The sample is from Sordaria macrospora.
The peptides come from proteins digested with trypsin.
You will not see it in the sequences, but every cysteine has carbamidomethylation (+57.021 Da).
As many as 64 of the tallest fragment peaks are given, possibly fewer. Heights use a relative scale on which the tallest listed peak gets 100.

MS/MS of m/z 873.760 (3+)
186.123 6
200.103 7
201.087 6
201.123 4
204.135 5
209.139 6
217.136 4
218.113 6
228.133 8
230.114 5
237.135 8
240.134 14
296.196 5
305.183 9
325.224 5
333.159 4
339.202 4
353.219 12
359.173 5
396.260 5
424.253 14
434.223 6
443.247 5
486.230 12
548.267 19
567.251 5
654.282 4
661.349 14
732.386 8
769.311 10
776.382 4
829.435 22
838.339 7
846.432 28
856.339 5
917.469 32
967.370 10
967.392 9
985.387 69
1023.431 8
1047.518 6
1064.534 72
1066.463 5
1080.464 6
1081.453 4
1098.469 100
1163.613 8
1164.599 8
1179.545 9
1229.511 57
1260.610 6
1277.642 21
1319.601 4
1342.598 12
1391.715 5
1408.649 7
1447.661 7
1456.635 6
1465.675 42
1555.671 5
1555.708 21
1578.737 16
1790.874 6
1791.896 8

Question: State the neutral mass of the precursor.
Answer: By the relation M = (m/z − 1.00728) × 3, M is 2618.258 Da.

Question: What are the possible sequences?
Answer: HVNTDSDSELMLNVFANALNETGK [90%]

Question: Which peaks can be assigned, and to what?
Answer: 186.12 (y2-18); 204.14 (y2); 209.14 (a2); 228.13 (internal LN); 237.14 (b2); 305.18 (y3); 359.17 (internal MLN); 434.22 (y4); 548.27 (y5); 567.25 (b5); 654.28 (b6); 661.35 (y6); 732.39 (y7); 769.31 (b7); 838.34 (b8-18); 846.43 (y8); 856.34 (b8); 917.47 (y9); 967.37 (b9-18); 985.39 (b9); 1047.52 (y10-17); 1064.53 (y10); 1080.46 (b10-18); 1081.45 (b10-17); 1098.47 (b10); 1163.61 (y11); 1229.51 (b11); 1260.61 (y12-17); 1277.64 (y12); 1342.60 (b12); 1456.64 (b13); 1555.71 (b14)

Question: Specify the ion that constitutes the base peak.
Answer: What appears at m/z 1098.469 is b10, namely the first 10 residues (HVNTDSDSEL), charge 1+.

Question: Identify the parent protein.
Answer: Amidophosphoribosyltransferase (SMACR_04380, A0A8S8ZJQ4), residues 127 to 150.

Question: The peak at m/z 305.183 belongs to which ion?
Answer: m/z 305.183 is identified as y3, representing the last 3 residues (TGK), charge 1+.